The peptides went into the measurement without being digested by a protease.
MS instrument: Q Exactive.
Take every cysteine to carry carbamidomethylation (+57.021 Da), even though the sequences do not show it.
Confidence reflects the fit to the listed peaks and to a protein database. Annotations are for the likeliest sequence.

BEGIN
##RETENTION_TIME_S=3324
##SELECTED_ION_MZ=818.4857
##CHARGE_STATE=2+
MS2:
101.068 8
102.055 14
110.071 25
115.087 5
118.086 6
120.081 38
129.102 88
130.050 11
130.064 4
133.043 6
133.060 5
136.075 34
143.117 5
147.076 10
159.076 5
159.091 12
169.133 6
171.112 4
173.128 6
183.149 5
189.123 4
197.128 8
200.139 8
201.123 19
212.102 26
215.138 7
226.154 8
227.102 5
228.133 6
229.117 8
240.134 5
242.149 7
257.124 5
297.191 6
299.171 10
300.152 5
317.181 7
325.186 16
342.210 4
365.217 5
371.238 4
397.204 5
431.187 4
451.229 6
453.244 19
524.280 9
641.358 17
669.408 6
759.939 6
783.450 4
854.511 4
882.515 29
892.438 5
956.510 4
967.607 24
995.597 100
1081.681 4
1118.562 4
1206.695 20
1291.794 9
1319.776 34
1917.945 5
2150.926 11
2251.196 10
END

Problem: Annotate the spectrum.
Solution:
118.086 y1
171.112 y2-H2O
189.123 y2
257.124 internal AQG
299.171 y3-H2O
300.152 y3-NH3
317.181 y3
325.186 internal LPN
453.244 internal PNIQ
524.280 internal PNIQA
641.358 y6
669.408 b6
759.939 b15++
783.450 b8
882.515 b9
967.607 a10
995.597 b10
1206.695 b12
1319.776 b13

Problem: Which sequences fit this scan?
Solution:
1) RVTIAQGGVLPNIQAV [high]

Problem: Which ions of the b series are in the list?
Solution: b6, b8, b9, b10, b12, b13 and b15.

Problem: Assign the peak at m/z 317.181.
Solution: The m/z 317.181 peak is y3, meaning the last 3 residues (QAV), charge 1+.

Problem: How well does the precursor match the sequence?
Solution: The error is +6.1 ppm, given a calculated m/z of 818.4807.